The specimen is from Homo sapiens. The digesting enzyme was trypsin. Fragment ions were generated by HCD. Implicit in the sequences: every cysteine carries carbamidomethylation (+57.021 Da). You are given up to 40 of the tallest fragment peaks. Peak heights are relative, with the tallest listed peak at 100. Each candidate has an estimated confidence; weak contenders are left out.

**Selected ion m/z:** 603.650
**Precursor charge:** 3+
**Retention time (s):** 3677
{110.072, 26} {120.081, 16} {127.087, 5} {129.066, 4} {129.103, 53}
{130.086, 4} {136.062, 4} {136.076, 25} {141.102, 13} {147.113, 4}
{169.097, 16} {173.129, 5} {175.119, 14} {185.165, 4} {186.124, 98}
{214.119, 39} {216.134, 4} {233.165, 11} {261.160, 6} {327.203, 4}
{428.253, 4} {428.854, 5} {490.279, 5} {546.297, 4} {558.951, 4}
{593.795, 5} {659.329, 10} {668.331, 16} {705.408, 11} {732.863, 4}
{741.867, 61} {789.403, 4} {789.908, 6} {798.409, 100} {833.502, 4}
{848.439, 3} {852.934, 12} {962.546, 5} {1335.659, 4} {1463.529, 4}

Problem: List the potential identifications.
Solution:
- NVIFEDEEKSKMLAR (fairly confident, 90%)

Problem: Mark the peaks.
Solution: y1 +R 175.119 | y4 +MLA 490.279 | y6 +SK 705.408 | y7 +K 833.502 | y8 +E 962.546 | y9++ +E 546.297 | y11 +ED 1335.659 | y11++ 668.331 | y12++ +F 741.867 | y13++ +I 798.409 | b2 +NV 214.119 | b3 +I 327.203 | y11-H2O++ 659.329 | y12-H2O++ 732.863 | y13-H2O++ 789.403 | a2 186.124 | internal-KS 216.134 | internal-IF-CO 233.165 | internal-IF 261.160 | Imm-F 120.081 | y13-H2O++ isotope 789.908

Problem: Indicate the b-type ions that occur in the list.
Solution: b2 and b3.

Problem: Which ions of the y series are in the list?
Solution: y1, y4, y6, y7, y8, y9, y11, y12 and y13.

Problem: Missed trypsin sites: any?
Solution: 2 in total, after K9 and K11.